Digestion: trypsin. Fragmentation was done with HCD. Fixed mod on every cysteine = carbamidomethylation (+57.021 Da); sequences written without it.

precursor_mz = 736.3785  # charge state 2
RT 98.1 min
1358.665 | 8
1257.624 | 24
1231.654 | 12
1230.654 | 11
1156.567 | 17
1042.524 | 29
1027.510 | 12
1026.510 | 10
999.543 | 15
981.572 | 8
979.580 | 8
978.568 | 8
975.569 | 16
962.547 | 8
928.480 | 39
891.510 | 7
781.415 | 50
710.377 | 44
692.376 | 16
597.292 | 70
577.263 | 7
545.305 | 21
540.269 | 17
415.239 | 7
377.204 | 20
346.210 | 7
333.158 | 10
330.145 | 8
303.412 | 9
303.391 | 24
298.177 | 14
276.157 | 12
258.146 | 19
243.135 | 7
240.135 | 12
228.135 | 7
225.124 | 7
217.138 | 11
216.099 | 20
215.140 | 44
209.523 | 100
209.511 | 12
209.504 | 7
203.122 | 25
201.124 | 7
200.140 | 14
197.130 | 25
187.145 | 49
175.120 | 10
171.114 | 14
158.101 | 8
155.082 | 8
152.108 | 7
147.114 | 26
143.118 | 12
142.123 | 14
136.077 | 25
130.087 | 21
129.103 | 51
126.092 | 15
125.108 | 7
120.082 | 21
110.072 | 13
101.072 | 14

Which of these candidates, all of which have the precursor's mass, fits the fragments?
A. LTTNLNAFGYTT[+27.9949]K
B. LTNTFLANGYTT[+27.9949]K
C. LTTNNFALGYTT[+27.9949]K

Answer: C

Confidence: strong, 90%
Matched peaks: 120.082 Imm-F, 129.103 y1-H2O, 130.087 y1-NH3, 136.077 Imm-Y, 143.118 internal LG-CO, 147.114 y1, 171.114 internal LG, 187.145 a2, 197.130 b2-H2O, 215.140 b2, 216.099 internal TN, 258.146 y2-H2O, 276.157 y2, 298.177 b3-H2O, 330.145 internal TNN, 333.158 internal NFA, 377.204 y3, 540.269 y4, 597.292 y5, 710.377 y6, 781.415 y7, 928.480 y8, 1042.524 y9, 1156.567 y10, 1257.624 y11, 1358.665 y12